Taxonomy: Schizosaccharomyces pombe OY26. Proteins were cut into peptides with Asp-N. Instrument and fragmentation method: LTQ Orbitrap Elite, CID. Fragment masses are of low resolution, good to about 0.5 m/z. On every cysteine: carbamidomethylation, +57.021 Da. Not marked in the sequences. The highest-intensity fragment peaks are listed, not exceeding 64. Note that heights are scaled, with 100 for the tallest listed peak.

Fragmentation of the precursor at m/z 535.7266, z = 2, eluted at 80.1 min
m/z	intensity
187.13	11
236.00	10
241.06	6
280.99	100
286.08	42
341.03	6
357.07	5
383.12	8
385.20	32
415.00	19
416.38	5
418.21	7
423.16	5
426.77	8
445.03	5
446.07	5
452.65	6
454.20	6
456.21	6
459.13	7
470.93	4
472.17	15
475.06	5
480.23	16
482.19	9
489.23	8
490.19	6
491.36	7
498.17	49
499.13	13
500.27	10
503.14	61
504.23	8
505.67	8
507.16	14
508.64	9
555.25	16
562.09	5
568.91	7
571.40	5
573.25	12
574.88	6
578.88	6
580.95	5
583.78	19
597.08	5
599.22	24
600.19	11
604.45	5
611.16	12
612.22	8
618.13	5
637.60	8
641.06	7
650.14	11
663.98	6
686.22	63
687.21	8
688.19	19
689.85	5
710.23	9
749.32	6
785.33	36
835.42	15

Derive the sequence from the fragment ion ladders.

The 2+ precursor at m/z 535.7266 corresponds to a neutral mass of 1069.439 Da.

y series, read from the C-terminus, beginning at water plus a proton (19.018):
y2 236.00: +216.98 = a gap (could be C(+57.02) + G, in either order)
y3 383.12: +147.12 = F
y4 498.17: +115.05 = D
y5 599.22: +101.05 = T
y6 686.22: +87.00 = S
y7 785.33: +99.11 = V
Final y -> MH+: 285.12 = a gap (could be E + R, or V + W, in either order)

Reading from the N-terminal end, the b series starts at a proton (1.007):
b 187.13: +186.12 = a gap (could be W, or A + D, or E + G, or S + V, in either order)
b 286.08: +98.95 = V
b 385.20: +99.12 = V
b 472.17: +86.97 = S
b 573.25: +101.08 = T
b 688.19: +114.94 = D
b 835.42: +147.23 = F
Last b ion to whole peptide (MH+, less water): 217.02 = a gap (could be C(+57.02) + G, in either order)

The steps fix {186.12}VVSTDF{216.98}, where a mass stands for residues that they leave open.

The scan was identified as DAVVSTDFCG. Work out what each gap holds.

186.12: DA, 186.064 by calculation
216.98: C[Carbamidomethyl]G, 217.052 by calculation
Whole peptide: calculated 1069.439 Da, measured 1069.439.

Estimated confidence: near certain
Labelled peaks:
- 187.13: b2
- 236.00: y2
- 286.08: b3
- 383.12: y3
- 385.20: b4
- 454.20: b5-H2O
- 472.17: b5
- 480.23: y4-H2O
- 498.17: y4
- 499.13: y4 13C
- 555.25: b6-H2O
- 573.25: b6
- 599.22: y5
- 600.19: y5 13C
- 686.22: y6
- 687.21: y6 13C
- 688.19: b7
- 785.33: y7
- 835.42: b8